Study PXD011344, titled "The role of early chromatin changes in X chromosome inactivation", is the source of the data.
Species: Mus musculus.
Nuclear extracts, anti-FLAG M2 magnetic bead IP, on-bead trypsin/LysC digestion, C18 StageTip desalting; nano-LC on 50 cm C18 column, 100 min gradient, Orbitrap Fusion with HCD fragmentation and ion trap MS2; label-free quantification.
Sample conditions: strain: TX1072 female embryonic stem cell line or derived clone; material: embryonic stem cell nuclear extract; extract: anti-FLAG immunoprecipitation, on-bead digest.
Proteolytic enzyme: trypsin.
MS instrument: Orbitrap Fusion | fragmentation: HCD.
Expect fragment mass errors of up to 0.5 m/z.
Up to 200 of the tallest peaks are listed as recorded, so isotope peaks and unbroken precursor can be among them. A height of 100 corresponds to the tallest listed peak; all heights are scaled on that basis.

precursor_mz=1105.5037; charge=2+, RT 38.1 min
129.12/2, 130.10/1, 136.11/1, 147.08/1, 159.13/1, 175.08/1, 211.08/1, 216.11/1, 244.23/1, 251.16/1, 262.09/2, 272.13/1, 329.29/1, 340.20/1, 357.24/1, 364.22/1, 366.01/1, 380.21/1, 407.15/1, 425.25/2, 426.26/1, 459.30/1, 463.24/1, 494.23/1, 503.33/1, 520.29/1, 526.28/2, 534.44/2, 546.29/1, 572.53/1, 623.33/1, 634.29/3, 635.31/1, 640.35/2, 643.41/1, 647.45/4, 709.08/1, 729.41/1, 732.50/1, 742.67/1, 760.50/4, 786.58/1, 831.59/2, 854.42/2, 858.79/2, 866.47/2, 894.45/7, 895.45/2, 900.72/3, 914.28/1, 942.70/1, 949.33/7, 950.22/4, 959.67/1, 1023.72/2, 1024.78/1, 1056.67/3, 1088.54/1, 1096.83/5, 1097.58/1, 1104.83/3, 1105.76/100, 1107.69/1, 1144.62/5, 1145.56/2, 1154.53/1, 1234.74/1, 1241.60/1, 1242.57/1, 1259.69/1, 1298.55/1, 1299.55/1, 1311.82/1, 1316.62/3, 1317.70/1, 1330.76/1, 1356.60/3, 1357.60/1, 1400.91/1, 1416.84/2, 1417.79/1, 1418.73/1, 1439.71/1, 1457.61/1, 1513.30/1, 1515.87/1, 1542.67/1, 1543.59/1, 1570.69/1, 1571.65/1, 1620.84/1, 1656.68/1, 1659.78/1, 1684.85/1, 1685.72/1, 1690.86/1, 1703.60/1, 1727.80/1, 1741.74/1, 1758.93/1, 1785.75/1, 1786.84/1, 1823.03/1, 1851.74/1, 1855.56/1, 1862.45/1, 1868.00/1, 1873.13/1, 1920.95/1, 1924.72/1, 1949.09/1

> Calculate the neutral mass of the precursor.
With 1.00728 as the proton mass, (m/z − 1.00728) × 2 = 2208.993 Da.

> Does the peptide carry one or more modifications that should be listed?
Modifications to report: none.

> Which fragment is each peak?
147.08,y1
262.09,y2
425.25,y3
526.28,y4
640.35,y5
854.42,y7
1056.67,y9
1316.62,y11
357.24,b3
520.29,b4
634.29,b5
894.45,b7
1154.53,b9
1241.60,b10
1356.60,b11
1457.61,b12
729.41,b12++
1570.69,b13
1684.85,b14
1785.75,b15
129.12,y1-H2O
244.23,y2-H2O
407.15,y3-H2O
623.33,y5-NH3
1298.55,y11-H2O
1299.55,y11-NH3
211.08,b2-NH3
340.20,b3-NH3
503.33,b4-NH3
1439.71,b12-H2O
329.29,a3
866.47,a7
1542.67,a13
1096.83,precursor-H2O++
136.11,imm Y
426.26,y3 isotope
635.31,b5 isotope
895.45,b7 isotope
1242.57,b10 isotope
1317.70,y11 isotope
1357.60,b11 isotope
1571.65,b13 isotope
1685.72,b14 isotope
1786.84,b15 isotope

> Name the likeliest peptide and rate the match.
AREYNPYPYSDTINTYDK - 0.99